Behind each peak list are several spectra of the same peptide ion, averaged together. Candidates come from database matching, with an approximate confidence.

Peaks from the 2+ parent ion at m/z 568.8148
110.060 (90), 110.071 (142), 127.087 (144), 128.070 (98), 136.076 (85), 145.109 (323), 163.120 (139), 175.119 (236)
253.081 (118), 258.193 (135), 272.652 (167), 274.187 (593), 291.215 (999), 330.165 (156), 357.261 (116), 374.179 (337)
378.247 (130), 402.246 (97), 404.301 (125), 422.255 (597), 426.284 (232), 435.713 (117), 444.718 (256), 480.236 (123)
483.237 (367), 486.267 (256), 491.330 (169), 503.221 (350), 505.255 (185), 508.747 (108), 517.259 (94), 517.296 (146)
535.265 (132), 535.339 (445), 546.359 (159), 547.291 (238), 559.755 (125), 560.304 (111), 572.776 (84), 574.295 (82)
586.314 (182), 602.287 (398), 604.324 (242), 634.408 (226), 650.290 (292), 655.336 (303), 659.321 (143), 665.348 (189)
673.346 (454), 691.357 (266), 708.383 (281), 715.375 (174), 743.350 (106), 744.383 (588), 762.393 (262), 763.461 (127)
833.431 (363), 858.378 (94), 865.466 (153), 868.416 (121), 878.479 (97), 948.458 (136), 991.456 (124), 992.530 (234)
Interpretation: [iTRAQ4plex]-NDEVIMK[iTRAQ4plex]
Match confidence: 99%
Other candidates: -
PTMs: an iTRAQ 4-plex tag on the N-terminus and an iTRAQ 4-plex tag on K7; Monoisotopic mass: 1135.6151 Da; Intensity explained: 33%; Order not shown by the fragments: none
Ion assignments: whole tag at 145.109, y(1)-NH3 at 274.187, y(1) at 291.215, b(2) at 374.179, y(2) at 422.255, b(3) at 503.221, y(3) at 535.339, precursor-NH3 2+ at 560.304, a(4) at 574.295, b(4) at 602.287, y(4) at 634.408, b(5) at 715.375, y(6) at 878.479

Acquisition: Material from Plasmodium falciparum was analysed. Fragmentation by HCD.